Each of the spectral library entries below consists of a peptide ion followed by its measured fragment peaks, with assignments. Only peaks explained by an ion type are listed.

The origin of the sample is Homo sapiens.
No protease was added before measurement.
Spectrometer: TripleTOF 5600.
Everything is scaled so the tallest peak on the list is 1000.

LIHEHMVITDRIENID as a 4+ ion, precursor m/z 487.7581
110.073; 187 <imm. H>
116.032; 149 <y1-H2O>
134.045; 301 <y1>
199.180; 100 <a2>
229.116; 80 <y2-H2O>
364.247; 65 <b3>
398.147; 89 <int. EHM>
475.269; 84 <b4-H2O>
493.291; 114 <b4>
513.281; 78 <int. RIEN>
567.967; 232 <b14³⁺>
602.338; 95 <a5>
630.334; 96 <b5>
673.351; 85 <b11²⁺>
761.383; 231 <b6>
832.455; 101 <a7>
842.432; 146 <b7-H2O>
860.452; 102 <b7>
973.540; 178 <b8>
1587.845; 150 <b13>
1701.872; 1000 <b14>
P(correct): 0.99

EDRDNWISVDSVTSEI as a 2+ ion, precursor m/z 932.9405
159.093; 112 <imm. W>
243.132; 112 <y2-H2O>
300.125; 203 <int. TSE-H2O>
318.130; 119 <int. TSE>
401.162; 107 <b3>
431.198; 71 <y4-H2O>
549.233; 93 <b9-H2O²⁺>
613.206; 76 <b5-NH3>
630.249; 76 <b5>
788.342; 121 <a6>
798.329; 81 <b6-H2O>
799.306; 141 <b6-NH3>
816.338; 449 <b6>
849.450; 101 <y8>
911.420; 126 <b7-H2O>
929.416; 1000 <b7>
988.473; 64 <a8>
998.440; 129 <b8-H2O>
1016.465; 346 <b8>
1087.533; 176 <a9>
1097.501; 121 <b9-H2O>
1115.525; 492 <b9>
1212.523; 69 <b10-H2O>
1230.567; 606 <b10>
1299.598; 212 <b11-H2O>
1317.585; 378 <b11>
1398.642; 97 <b12-H2O>
1416.659; 413 <b12>
1499.696; 74 <b13-H2O>
P(correct): 0.99